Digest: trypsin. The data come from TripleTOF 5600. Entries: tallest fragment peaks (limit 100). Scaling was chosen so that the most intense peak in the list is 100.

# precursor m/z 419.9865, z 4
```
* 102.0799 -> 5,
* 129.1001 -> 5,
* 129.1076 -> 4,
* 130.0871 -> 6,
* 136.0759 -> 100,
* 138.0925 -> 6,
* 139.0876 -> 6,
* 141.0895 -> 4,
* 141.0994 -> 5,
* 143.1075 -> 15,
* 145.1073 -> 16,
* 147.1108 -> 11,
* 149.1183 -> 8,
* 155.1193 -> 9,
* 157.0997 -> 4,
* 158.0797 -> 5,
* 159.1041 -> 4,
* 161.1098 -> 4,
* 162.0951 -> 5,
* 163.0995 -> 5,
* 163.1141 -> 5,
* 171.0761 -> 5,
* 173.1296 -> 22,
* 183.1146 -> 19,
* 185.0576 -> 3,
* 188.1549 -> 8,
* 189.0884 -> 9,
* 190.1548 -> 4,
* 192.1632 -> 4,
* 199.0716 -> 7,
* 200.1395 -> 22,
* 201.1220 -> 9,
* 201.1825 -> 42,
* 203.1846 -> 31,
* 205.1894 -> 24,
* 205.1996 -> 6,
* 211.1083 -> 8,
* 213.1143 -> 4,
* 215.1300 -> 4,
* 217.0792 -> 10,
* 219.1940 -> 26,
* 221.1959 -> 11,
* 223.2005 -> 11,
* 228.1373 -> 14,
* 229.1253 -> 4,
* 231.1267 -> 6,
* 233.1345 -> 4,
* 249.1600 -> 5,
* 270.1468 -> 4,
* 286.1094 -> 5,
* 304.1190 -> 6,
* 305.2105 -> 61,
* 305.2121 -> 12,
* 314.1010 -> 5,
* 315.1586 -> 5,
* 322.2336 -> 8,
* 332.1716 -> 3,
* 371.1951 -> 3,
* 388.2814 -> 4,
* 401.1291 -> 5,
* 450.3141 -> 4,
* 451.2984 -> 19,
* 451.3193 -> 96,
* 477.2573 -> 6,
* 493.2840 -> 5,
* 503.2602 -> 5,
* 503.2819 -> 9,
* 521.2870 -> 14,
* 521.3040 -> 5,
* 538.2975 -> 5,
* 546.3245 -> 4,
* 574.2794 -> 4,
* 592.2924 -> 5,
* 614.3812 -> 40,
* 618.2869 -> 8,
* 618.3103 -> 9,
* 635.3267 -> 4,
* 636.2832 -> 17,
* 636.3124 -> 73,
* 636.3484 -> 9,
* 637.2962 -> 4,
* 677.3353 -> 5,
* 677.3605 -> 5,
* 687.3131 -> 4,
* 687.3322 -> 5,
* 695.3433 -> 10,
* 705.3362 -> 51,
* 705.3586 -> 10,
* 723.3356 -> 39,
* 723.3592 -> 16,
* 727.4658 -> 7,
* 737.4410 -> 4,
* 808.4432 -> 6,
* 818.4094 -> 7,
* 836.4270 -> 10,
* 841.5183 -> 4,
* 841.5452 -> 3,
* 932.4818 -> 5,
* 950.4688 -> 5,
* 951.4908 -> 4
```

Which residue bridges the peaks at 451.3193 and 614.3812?
It works out to 163.0619, which fits tyrosine (Y) (residue mass 163.0633).

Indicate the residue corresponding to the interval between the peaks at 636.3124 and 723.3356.
That is a gap of 87.0232, so it matches serine (S) (residue mass 87.0320).

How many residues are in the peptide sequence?
Length: 9 residues.

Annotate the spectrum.
mz,ion
451.3193,y1 +K(itraq8)
614.3812,y2 +Y
727.4658,y3 +L
841.5183,y4 +N
521.2870,b2 +(itraq8)-DT
636.3124,b3 +D
723.3356,b4 +S
836.4270,b5 +I
950.4688,b6 +N
503.2819,b2-18
618.3103,b3-18
705.3362,b4-18
818.4094,b5-18
493.2840,a2
136.0759,imm(Y)
305.2121,intact tag

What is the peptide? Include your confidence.
1. (itraq8)-DTDSINLYK(itraq8) - 99%

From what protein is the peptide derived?
Importin N-terminal domain-containing protein (XPO1, A0ABI7VS72), residues 447 to 455.

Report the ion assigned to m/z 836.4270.
At m/z 836.4270 the ion is b5, which denotes the first 5 residues (DTDSI), charge 1+.

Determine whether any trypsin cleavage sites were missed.
No site was missed.

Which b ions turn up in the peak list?
b2, b3, b4, b5 and b6.